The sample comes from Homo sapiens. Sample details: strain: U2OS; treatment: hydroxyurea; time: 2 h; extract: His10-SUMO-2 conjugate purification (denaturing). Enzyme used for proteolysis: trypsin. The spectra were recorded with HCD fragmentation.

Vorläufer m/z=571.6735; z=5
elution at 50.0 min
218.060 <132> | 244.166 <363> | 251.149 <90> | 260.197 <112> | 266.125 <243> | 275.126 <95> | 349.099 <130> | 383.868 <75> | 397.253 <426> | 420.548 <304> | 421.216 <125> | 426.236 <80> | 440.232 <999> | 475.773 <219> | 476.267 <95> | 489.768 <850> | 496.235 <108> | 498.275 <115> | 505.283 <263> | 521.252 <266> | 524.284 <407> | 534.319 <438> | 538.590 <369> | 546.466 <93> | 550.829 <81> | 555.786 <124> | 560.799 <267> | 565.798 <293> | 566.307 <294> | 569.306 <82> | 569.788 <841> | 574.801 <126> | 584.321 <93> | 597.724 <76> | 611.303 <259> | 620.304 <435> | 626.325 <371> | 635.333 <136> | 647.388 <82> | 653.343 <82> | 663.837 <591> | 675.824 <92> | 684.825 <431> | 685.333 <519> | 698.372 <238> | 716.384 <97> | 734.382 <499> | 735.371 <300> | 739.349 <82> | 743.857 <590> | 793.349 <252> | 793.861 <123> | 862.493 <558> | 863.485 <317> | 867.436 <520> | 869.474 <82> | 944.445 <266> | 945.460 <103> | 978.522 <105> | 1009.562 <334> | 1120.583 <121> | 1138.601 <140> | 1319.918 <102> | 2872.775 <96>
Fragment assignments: {"260.197": "y2", "397.253": "y3", "534.319": "y4", "647.388": "y5", "862.493": "y7", "1009.562": "y8", "505.283": "y8^2", "1138.601": "y9", "663.837": "y11^2", "743.857": "y12^2", "496.235": "y12^3", "266.125": "b2", "635.333": "b5", "440.232": "b7^2", "978.522": "b8", "489.768": "b8^2", "569.788": "b9^2", "620.304": "b10^2", "684.825": "b11^2", "793.349": "b13^2", "1120.583": "y9-H2O", "560.799": "y9-H2O^2", "626.325": "y10-H2O^2", "611.303": "b10-H2O^2", "675.824": "b11-H2O^2", "218.060": "int. C(cam)G", "251.149": "int. IH", "275.126": "int. HH", "349.099": "int. C(cam)GM", "498.275": "int. QNVR"}
Top hit: HQNVRPFVC(cam)TEC(cam)GMEFSQIHHLK
Confidence: confident
Modifications: carbamidomethylation on C9 and carbamidomethylation on C12 | Elemental formula: C123H188N38O35S3 | Error: +1.7 ppm | Explained intensity: 58% | Cleavages seen: 16 of 22 | Protein: Zinc finger protein 710 (ZNF710, Q8N1W2) | Protein's organism: Homo sapiens | Order taken from the database: H1-Q2, N3-R5, P6-F7, S17-Q18, L22-K23